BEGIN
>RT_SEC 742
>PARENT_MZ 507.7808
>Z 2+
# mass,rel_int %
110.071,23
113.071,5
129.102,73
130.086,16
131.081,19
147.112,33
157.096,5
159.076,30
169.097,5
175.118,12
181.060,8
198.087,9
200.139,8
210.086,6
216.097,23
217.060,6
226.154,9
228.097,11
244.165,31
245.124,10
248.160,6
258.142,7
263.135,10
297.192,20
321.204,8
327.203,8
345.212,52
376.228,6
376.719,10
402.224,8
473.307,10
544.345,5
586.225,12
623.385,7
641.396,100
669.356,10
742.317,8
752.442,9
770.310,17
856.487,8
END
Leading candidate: ASSQPAKPTK (very high)
Modified residues: none | Chemical formula: C43H75N13O15 | Matched intensity: 72% | Source protein: Tight junction protein 1 (TJP1, Q07157) | Measured neutral mass: 1013.547 Da
Fragment assignments: y1-H2O (129.102), y1-NH3 (130.086), a2 (131.081), y1 (147.112), b2 (159.076), internal-PA (169.097), internal-SQ-H2O (198.087), internal-AK (200.139), internal-SQ (216.097), internal-KP (226.154), b3-H2O (228.097), y2 (248.160), internal-PAK (297.192), y6++ (321.204), y3-H2O (327.203), y3 (345.212), y7-H2O++ (376.228), y7-NH3++ (376.719), y4 (473.307), y5 (544.345), y6-H2O (623.385), y6 (641.396), y8 (856.487)

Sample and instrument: Derived from Homo sapiens. Sample conditions: strain: A549; material: cell lysate immunoprecipitate; genotype: FGFR3 overexpression; extract: anti-FLAG immunoprecipitation. Digest: trypsin. Measured on Orbitrap Exploris 480 (HCD).